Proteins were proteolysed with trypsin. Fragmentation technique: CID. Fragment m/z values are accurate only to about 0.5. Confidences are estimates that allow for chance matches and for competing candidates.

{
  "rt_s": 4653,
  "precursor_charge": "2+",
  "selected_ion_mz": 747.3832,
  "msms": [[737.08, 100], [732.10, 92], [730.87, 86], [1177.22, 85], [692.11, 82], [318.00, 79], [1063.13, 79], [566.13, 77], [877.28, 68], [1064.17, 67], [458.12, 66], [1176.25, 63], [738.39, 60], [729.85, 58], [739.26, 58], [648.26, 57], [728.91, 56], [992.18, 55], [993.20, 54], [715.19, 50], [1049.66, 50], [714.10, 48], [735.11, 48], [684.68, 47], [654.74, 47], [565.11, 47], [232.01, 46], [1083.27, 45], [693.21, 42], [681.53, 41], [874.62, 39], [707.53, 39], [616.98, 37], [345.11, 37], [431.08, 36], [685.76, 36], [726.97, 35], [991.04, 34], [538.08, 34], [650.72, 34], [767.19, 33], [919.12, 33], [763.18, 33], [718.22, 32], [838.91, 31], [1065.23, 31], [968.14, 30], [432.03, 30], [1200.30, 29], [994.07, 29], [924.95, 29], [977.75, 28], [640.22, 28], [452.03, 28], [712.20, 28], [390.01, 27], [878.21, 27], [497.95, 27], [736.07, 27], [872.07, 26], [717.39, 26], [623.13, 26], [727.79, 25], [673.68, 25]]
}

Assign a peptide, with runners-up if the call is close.
MWLADNASFLLGR (prob. 99%)

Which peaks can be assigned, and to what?
730.87 b6
692.11 y6
318.00 b2
1063.13 y10
877.28 y8
1064.17 y10 M+1
458.12 y4
1176.25 y11
738.39 parent-H2O²⁺
992.18 y9
232.01 y2
693.21 y6 M+1
681.53 y12²⁺
616.98 b5
345.11 y3
431.08 b3
763.18 y7
878.21 y8 M+1
872.07 b8-NH3

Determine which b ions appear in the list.
b2, b3, b5 and b6.

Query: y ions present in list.
y2, y3, y4, y6, y7, y8, y9, y10, y11 and y12.

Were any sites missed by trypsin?
There are none.

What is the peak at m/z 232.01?
The peak at m/z 232.01 is the ion y2, which here means the last 2 residues (GR), charge 1+.